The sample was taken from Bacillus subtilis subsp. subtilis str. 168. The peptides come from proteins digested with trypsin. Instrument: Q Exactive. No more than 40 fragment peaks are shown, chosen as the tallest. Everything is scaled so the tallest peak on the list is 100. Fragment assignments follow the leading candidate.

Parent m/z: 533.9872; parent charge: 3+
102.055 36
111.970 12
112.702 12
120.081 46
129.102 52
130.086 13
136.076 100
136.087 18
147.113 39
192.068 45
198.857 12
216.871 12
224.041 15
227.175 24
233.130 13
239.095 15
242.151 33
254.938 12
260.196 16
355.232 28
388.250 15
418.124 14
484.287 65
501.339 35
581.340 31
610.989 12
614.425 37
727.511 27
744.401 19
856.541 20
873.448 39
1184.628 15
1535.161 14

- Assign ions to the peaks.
  y1	147.113
y2	260.196
y3	388.250
y4	501.339
y5	614.425
y6	727.511
y7	856.541
b5	484.287
b6	581.340
b7	744.401
b8	873.448
y1-H2O	129.102
y1-NH3	130.086
int LL	227.175
int LQ	242.151
int LLQ	355.232
immonium E	102.055
immonium Y	136.076

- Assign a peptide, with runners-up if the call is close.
  KNLGAPYELLLQIK (confidence 99%)

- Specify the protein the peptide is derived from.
  Pyridoxal 5'-phosphate synthase subunit PdxS (pdxS, P37527), residues 187 to 200.